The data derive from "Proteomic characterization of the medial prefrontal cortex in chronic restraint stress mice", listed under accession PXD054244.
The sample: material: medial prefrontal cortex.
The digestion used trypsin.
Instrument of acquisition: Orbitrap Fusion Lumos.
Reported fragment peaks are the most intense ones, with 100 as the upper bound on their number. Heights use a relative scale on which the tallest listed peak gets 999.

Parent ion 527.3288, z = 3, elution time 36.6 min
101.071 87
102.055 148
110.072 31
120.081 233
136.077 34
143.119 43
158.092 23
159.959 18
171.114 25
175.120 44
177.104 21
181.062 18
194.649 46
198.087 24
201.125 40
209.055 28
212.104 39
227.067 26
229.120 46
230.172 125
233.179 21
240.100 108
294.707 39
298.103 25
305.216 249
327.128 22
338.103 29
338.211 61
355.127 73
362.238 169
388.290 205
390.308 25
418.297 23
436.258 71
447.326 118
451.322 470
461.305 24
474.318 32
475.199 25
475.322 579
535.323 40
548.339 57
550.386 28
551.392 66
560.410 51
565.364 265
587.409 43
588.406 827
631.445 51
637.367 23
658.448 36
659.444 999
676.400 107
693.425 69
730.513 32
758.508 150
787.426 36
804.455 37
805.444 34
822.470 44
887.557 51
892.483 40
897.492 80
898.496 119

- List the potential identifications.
  [TMTpro]-GILAVEQNK[TMTpro] (0.99)

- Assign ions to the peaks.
  101.071 (Imm-Q), 102.055 (Imm-E), 143.119 (AV-CO internal), 171.114 (AV internal), 201.125 (VE-CO internal), 229.120 (VE internal), 305.216 (tag ion), 362.238 (b1+), 447.326 (a2+), 451.322 (y1+), 475.322 (b2+), 548.339 (y2-NH3+), 560.410 (a3+), 565.364 (y2+), 588.406 (b3+), 631.445 (a4+), 659.444 (b4+), 676.400 (y3-NH3+), 693.425 (y3+), 730.513 (a5+), 758.508 (b5+), 804.455 (y4-H2O+), 805.444 (y4-NH3+), 822.470 (y4+), 887.557 (b6+)

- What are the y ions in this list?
  y1, y2, y3 and y4.

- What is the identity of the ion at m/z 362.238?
  Identity of m/z 362.238: b1+ - the first residue (G), charge 1+.

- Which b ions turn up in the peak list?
  b1, b2, b3, b4, b5 and b6.

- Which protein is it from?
  WD repeat and FYVE domain-containing protein 3 (Wdfy3, Q6VNB8), residues 3013 to 3021.